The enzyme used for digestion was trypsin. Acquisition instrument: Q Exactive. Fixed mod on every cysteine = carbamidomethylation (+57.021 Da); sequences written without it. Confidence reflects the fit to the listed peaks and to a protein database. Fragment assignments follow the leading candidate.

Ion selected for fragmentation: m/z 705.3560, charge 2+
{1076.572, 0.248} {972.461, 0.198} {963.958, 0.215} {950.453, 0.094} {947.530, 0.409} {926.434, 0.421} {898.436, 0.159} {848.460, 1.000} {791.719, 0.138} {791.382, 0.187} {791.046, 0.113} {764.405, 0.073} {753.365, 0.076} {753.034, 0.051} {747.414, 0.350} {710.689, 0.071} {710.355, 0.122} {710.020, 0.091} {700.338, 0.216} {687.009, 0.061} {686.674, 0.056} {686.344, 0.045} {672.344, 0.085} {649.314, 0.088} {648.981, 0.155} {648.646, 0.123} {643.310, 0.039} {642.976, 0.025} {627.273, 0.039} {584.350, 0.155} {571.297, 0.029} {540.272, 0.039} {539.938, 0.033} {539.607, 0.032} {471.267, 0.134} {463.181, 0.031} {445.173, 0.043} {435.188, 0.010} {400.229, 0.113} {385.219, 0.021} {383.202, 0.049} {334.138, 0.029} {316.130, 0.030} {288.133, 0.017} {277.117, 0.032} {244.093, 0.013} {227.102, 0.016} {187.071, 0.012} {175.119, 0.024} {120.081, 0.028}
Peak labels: imm F at 120.081; y1 at 175.119; b2 at 187.071; int FE at 277.117; b3-H2O at 316.130; b3 at 334.138; y3-NH3 at 383.202; y3 at 400.229; a4 at 435.188; b4-H2O at 445.173; b4 at 463.181; y4 at 471.267; y5 at 584.350; y6 at 747.414; y7 at 848.460; y8 at 947.530; y9 at 1076.572
Candidate: EGFEVTYLAPQR
Probability correct: 0.99
PTMs: none
Matched intensity: 46%
Bonds covered: 9 of 11
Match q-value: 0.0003
Precursor neutral mass: 1408.697 Da
Stretches of unproven order: E1-G2, P10-Q11